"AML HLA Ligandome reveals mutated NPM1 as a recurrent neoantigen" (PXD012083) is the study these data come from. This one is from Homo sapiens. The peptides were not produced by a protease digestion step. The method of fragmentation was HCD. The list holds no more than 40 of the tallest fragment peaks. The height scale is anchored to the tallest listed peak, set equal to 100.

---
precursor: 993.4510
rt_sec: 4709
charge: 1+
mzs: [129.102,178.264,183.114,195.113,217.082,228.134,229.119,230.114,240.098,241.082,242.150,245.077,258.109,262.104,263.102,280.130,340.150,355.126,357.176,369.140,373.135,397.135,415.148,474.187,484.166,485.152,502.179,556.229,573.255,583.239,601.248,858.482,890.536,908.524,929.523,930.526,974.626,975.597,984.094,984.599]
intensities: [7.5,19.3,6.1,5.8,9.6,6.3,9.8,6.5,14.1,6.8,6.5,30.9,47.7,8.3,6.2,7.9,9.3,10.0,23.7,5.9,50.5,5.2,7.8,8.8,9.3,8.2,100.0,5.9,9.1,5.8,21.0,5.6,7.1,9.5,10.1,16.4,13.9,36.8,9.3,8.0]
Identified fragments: 217.082 -> a2, 228.134 -> internal IN, 229.119 -> internal EV, 230.114 -> internal EQ-CO, 240.098 -> internal EQ-H2O, 245.077 -> b2, 258.109 -> internal EQ, 280.130 -> y2, 357.176 -> internal QEV, 373.135 -> b3, 474.187 -> a4, 484.166 -> b4-H2O, 485.152 -> b4-NH3, 502.179 -> b4, 573.255 -> a5, 583.239 -> b5-H2O, 601.248 -> b5
Proposed peptides: {"DEQEVINF": "99%"}
Elemental formula: C43H64N10O17
Calculated monoisotopic mass: 992.4451 Da
Share of listed intensity explained: 62%
Bond coverage: 5 of 7
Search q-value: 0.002
From protein: CCR4-NOT transcription complex subunit 9 (CNOT9, Q92600)
Protein positions: 150-157
Protein's organism: Homo sapiens
Measured neutral mass: 992.444 Da
Stretches of unproven order: D1-E2, N7-F8